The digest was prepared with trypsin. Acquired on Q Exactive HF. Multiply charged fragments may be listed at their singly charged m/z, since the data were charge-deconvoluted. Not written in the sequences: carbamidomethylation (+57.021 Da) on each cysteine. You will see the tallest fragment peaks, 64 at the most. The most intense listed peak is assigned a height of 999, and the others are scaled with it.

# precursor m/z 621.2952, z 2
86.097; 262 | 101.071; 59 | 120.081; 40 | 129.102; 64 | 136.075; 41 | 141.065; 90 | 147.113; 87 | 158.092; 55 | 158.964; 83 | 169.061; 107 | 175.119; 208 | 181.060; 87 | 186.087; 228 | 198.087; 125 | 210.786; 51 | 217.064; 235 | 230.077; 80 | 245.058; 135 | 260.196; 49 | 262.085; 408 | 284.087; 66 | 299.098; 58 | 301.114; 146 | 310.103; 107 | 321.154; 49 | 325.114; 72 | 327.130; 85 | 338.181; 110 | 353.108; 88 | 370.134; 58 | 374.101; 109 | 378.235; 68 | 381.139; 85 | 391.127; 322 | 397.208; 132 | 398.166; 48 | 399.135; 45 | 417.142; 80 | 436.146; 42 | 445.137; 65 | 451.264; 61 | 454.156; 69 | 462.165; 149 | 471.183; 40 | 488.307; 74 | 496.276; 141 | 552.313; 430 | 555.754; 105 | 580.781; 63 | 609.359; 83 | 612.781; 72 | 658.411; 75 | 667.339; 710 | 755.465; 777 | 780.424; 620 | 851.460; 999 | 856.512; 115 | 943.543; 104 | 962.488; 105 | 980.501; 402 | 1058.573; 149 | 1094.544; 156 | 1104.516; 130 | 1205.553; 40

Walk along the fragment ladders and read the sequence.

The precursor ion at m/z 621.2952 carries charge 2+, so its neutral mass is 1240.576 Da.

y series, C-terminal residue first, counted from water plus a proton (19.018):
y1 175.119: +156.101 = R
y2 338.181: +163.062 = Y
y3 451.264: +113.083 = L/I
y4 552.313: +101.049 = T
y5 667.339: +115.026 = D
y6 780.424: +113.085 = L/I
y7 851.460: +71.036 = A
y8 980.501: +129.041 = E
y9 1094.544: +114.043 = N
Gap from the last y ion to MH+: 147.04 = M(+15.99)

b ladder, starting at 1.007 for a proton, read from the N-terminus:
b2 262.085: +261.078 = perhaps C(+57.02) + T, or M(+15.99) + N (order unknown)
b3 391.127: +129.042 = E
b4 462.165: +71.038 = A

The peptide assignment is M[Oxidation]NEAIDTLYR, for which the calculated mass is 1240.576 Da. Note that the steps do not separate L from I.

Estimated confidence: confident
Peak labels:
imm(L/I)	86.10
imm(Y)	136.08
y1-NH3	158.09
y1	175.12
b2-CH4SO	198.09
b2-NH3	245.06
b2	262.09
y2-NH3	321.15
b3-CH4SO	327.13
y2	338.18
b3-NH3	374.10
b3	391.13
b4-CH4SO	398.17
b4-NH3	445.14
y3	451.26
b4	462.17
y4	552.31
prec-NH3^2	612.78
y5	667.34
y6	780.42
y7	851.46
y8-H2O	962.49
y8	980.50
y9	1094.54